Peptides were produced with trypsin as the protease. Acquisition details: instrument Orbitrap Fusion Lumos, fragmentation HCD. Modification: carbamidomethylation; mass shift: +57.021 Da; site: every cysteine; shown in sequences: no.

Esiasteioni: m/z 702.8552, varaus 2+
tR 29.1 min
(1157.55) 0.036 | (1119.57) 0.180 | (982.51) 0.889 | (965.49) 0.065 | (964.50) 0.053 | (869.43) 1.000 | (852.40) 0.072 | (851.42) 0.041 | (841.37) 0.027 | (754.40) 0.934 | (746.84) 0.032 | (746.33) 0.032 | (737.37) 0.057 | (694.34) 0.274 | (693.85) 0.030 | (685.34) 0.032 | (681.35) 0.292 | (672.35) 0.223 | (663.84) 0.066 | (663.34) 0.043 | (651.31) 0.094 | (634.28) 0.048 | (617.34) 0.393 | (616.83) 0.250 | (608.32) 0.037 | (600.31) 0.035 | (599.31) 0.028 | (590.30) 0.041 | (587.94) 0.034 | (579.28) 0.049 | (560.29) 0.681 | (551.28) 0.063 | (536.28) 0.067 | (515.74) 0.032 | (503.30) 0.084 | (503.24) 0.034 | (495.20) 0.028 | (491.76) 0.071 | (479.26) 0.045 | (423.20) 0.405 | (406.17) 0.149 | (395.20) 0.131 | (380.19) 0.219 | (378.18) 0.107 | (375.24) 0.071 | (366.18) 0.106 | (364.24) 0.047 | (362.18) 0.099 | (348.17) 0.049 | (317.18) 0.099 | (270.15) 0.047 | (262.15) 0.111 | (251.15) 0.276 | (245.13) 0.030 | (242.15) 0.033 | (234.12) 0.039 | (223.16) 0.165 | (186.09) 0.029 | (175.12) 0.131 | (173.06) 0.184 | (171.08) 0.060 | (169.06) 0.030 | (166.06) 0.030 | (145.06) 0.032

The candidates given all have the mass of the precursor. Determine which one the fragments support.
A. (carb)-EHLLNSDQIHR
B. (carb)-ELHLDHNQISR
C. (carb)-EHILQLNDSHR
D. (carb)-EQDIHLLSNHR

B

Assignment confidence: 90%
Ions assigned: y1 +R at 175.12, y2 +S at 262.15, y3 +I at 375.24, y4 +Q at 503.30, y5 +N at 617.34, y6 +H at 754.40, y7 +D at 869.43, y8 +L at 982.51, y8^2 at 491.76, y9 +H at 1119.57, y9^2 at 560.29, y10^2 +L at 616.83, b1 +(carb)-E at 173.06, b3 +LH at 423.20, b4 +L at 536.28, b5 +D at 651.31, b8^2 +HNQ at 515.74, y2-NH3 at 245.13, y5-NH3 at 600.31, y6-NH3 at 737.37, y7-H2O at 851.42, y7-NH3 at 852.40, y8-H2O at 964.50, y8-NH3 at 965.49, y9-H2O^2 at 551.28, y10-NH3^2 at 608.32, a1 at 145.06, a3 at 395.20, precursor-H2O^2 at 693.85, precursor-NH3^2 at 694.34, LH-CO internal at 223.16, QI internal at 242.15, LH internal at 251.15, LHL internal at 364.24, HLD internal at 366.18, LHLD internal at 479.26, DHNQ internal at 495.20